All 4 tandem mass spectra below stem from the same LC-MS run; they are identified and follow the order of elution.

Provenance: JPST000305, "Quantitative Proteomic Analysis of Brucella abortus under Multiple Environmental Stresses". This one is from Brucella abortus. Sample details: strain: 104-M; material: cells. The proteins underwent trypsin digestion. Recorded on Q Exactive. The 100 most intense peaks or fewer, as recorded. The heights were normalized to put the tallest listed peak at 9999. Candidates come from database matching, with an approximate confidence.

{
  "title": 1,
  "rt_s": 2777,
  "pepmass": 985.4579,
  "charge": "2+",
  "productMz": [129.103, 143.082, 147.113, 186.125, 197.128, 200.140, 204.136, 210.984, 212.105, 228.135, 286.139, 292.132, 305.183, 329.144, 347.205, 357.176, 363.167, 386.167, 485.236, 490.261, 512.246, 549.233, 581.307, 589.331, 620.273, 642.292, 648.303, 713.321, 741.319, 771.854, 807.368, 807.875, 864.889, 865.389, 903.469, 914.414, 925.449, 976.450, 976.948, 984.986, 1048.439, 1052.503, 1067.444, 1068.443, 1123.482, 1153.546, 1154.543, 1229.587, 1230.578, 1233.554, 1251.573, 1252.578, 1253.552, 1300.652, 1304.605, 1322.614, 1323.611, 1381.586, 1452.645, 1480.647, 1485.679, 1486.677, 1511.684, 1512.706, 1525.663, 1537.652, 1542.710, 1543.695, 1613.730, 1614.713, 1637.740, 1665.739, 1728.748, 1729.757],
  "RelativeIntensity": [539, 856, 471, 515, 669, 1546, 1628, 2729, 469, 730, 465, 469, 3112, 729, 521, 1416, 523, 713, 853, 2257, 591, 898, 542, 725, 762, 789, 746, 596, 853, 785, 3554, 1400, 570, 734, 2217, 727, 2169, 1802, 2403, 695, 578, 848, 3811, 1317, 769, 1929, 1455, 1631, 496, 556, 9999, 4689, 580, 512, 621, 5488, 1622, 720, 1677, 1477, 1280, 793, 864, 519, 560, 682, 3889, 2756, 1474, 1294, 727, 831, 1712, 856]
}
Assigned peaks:
y1 +K 147.113
y2 +G 204.136
y3 +T 305.183
y5 +GQ 490.261
y6 +V 589.331
y8 +WQ 903.469
y11 +PND[Cation:Na] 1251.573
y12 +A 1322.614
y13 +Y 1485.679
y14 +G 1542.710
y14++ 771.854
y15 +A 1613.730
y15++ 807.368
y16 +D 1728.748
y16++ 864.889
y17++ +V 914.414
b2 +AA 143.082
b4 +VD 357.176
b6 +AG 485.236
b7 +Y 648.303
b11 1067.444
b13 +WQ 1381.586
b14 +V 1480.647
b15 +G 1537.652
b16 +Q 1665.739
y1-H2O 129.103
y2-H2O 186.125
y11-H2O 1233.554
y12-H2O 1304.605
y14-NH3 1525.663
a16 1637.740
precursor-H2O++ 976.450
precursor-NH3++ 976.948
internal QV-CO 200.140
internal PN 212.105
internal QV 228.135
internal AVD 286.139
internal AGY 292.132
internal AGYA 363.167
y15++ 13C 807.875
y16++ 13C 865.389
b11 13C 1068.443
y11 13C 1252.578
y12 13C 1323.611
y13 13C 1486.677
y16 13C 1729.757
Proposed sequence: AAVDAGYAPNDWQVGQTGK and a sodium ion in place of a proton (+21.982 Da), position not fixed by the fragments
Est. probability: 90%
Source protein: Electron transfer flavoprotein subunit alpha (etfA, Q57AT4); Protein positions: 229-247; Protein's organism: Brucella abortus

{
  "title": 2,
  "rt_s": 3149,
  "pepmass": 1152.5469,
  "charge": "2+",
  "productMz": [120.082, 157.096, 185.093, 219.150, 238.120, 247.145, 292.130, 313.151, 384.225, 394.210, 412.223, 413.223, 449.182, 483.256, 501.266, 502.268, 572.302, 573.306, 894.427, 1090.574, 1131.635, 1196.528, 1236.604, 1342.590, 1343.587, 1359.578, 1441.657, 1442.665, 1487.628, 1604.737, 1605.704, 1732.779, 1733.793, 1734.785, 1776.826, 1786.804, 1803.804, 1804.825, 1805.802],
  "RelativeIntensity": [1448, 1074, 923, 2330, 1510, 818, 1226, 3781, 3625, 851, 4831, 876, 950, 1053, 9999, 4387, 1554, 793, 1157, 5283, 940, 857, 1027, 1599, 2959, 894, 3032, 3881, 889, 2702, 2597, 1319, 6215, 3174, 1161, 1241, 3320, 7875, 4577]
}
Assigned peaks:
y6 501.266
y7 +A 572.302
b2 +FV 247.145
b12 1342.590
b13 +V 1441.657
b15 +YQ 1732.779
b16 +A 1803.804
y6-H2O 483.256
b11-NH3 1196.528
b16-NH3 1786.804
a2 219.150
internal PSAG 313.151
Imm-F 120.082
y6 13C 502.268
y7 13C 573.306
b13 13C 1442.665
Proposed sequence: FVGEDGQTIEHEVYQAPSAGVA
Est. probability: 90%
PTMs: none; Monoisotopic mass: 2303.0706 Da; Source protein: Isocitrate dehydrogenase [NADP] (BruAb1_1204, Q57CU2); Protein positions: 156-177; Protein's organism: Brucella abortus

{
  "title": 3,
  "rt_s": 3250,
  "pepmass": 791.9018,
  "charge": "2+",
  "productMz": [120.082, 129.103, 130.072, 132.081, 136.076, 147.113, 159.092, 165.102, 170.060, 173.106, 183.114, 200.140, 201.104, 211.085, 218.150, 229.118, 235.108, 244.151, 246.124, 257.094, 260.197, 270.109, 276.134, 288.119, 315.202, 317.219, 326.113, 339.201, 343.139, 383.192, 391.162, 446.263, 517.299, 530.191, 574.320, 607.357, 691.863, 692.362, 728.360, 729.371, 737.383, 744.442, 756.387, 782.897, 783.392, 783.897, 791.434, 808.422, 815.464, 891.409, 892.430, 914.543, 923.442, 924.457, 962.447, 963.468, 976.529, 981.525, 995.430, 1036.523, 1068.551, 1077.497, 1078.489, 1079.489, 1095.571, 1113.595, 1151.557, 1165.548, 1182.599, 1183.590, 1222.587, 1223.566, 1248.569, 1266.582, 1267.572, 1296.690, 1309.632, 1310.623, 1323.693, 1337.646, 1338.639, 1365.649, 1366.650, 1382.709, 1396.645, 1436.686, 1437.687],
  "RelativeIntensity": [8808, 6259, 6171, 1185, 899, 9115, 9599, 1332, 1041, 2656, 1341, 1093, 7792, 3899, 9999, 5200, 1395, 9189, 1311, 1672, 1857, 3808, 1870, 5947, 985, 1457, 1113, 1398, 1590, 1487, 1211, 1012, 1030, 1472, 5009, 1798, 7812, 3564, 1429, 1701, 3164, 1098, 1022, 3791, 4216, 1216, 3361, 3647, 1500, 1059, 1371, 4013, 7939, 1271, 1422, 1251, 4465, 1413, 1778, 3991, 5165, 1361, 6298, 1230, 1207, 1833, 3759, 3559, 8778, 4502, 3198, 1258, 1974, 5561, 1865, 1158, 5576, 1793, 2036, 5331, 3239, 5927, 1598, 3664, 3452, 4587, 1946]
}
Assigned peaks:
y1 +K 147.113
y2 +A 218.150
y3 +V 317.219
y9 981.525
y10 +S 1068.551
y11 +N 1182.599
y13 +SI 1382.709
y13++ 691.863
y14++ +E 756.387
b3 +AES 288.119
b9 995.430
b11 +LG 1165.548
b12 +T 1266.582
b13 +V 1365.649
b14 +A 1436.686
y1-H2O 129.103
y2-H2O 200.140
b3-H2O 270.109
b4-H2O 383.192
b12-H2O 1248.569
precursor-H2O++ 782.897
precursor-NH3++ 783.392
y13++ 13C 692.362
precursor-NH3++ 13C 783.897
b13 13C 1366.650
b14 13C 1437.687
Proposed sequence: AESINSLEELGTVAK + a sodium ion in place of a proton (+21.982 Da) (site open)
Est. probability: 90%
Source protein: Small ribosomal subunit protein uS9 (rpsI, Q57DW2); Protein positions: 2-16; Protein's organism: Brucella abortus

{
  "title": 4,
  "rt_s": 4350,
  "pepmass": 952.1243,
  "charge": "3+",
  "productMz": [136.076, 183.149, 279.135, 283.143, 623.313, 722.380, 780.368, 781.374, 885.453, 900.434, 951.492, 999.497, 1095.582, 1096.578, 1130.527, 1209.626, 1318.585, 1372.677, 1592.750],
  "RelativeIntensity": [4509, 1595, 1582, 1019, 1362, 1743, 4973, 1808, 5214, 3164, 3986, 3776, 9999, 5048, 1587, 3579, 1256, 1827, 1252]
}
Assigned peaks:
y5 623.313
y6 +V 722.380
y7 +Y 885.453
y9 +PI 1095.582
y10 +N 1209.626
y11 +Y 1372.677
y13 +GY 1592.750
b8 900.434
b9 +V 999.497
b10 +M 1130.527
b12 +MG 1318.585
Imm-Y 136.076
y9 13C 1096.578
Proposed sequence: KEDDTTPIVMMGYYNPIYVYGVER isolated at M+1
Est. probability: 90%
PTMs: none; Monoisotopic mass: 2852.3401 Da; Source protein: Tryptophan synthase alpha chain (trpA, Q57AF2); Protein positions: 91-114; Protein's organism: Brucella abortus